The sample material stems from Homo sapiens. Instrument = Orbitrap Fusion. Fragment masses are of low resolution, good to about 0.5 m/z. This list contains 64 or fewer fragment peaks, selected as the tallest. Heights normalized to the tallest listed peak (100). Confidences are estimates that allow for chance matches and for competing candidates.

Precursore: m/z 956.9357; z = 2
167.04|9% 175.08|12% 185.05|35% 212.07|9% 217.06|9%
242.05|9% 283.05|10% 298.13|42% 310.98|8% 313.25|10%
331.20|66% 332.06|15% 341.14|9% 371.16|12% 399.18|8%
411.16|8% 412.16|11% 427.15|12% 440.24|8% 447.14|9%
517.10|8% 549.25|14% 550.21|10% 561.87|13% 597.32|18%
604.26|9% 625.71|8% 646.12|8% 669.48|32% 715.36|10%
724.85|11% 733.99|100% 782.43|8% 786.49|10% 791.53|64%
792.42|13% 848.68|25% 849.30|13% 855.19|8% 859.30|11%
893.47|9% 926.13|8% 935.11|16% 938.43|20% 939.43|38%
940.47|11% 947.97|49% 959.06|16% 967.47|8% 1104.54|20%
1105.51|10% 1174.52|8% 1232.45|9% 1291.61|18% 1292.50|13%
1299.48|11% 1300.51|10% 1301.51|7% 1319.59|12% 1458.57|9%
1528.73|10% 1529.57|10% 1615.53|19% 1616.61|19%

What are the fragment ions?
733.99 (y13(2+)), 791.53 (y14(2+)), 947.97 (parent-H2O(2+)), 298.13 (y2), 185.05 (y1), 669.48 (y12(2+)), 1104.54 (y9-H2O), 1615.53 (b15), 1616.61 (b15+i), 597.32 (y10(2+)), 332.06 (b3), 561.87 (y9(2+)), 849.30 (y15(2+)), 1319.59 (y12-H2O), 427.15 (y3), 724.85 (y13-H2O(2+)), 217.06 (b2), 1458.57 (a14), 447.14 (b4), 167.04 (y1-H2O), 782.43 (y14-H2O(2+)), 625.71 (y11(2+)), 646.12 (b6-NH3), 1174.52 (b12-NH3)

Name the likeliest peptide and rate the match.
SEDDESGAGELTR[+10.0083]EELR[+10.0083] [confident]

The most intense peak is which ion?
The ion observed at m/z 733.99 is y13(2+). It represents the last 13 residues (ESGAGELTREELR), charge 2+.

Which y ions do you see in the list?
y1, y2, y3, y9, y10, y11, y12, y13, y14 and y15.

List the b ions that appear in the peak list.
b2, b3, b4 and b15.

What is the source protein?
DNA replication licensing factor MCM7 (MCM7, P33993), residues 309 to 325.